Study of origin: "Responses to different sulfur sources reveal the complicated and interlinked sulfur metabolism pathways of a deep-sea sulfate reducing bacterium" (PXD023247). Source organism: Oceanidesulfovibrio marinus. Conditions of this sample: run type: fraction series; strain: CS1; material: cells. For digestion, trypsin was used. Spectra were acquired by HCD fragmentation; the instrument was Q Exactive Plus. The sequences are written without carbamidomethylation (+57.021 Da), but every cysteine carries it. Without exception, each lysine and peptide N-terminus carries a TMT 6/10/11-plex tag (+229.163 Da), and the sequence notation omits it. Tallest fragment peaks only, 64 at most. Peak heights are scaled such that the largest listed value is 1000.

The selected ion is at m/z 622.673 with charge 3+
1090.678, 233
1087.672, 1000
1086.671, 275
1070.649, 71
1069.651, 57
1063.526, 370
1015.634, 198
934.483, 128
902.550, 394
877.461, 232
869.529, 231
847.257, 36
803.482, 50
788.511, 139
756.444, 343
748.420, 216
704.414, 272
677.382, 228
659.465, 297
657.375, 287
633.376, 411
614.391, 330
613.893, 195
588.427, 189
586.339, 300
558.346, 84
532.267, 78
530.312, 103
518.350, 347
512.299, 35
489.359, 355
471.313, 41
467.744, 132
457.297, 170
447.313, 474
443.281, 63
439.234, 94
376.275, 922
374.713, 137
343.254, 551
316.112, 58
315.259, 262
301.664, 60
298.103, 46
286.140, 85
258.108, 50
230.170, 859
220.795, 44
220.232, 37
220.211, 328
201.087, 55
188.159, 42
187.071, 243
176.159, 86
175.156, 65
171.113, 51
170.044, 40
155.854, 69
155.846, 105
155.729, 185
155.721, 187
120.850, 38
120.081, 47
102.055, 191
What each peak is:
376.28,y1 +K
447.31,y2 +A
518.35,y3 +A
633.38,y4 +D
704.41,y5 +A
803.48,y6 +V
443.28,b2 +NV
530.31,b3 +S
677.38,b4 +F
748.42,b5 +A
877.46,b6 +E
934.48,b7 +G
1063.53,b8 +E
512.30,b3-H2O
258.11,internal-AEG
286.14,internal-GEV
298.10,internal-EGE-H2O
316.11,internal-EGE
102.06,E immonium
120.08,F immonium
230.17,tag ion
Proposed peptide: NVSFAEGEVADAAK, probability 99%
Modifications: only the fixed ones
Explained intensity: 39%
Protein: Methyltransferase domain-containing protein (DQK91_18680, A0A6P1ZCB1)
Residues: 304-317
Organism: Oceanidesulfovibrio marinus
Apparently also in the isolation window: LNEAVLK [z=2] - b2 457.30, y2 489.36, b3 586.34, y3 588.43, b4 657.38, y4 659.47, b5 756.44, y5 788.51, b6 869.53, y6 902.55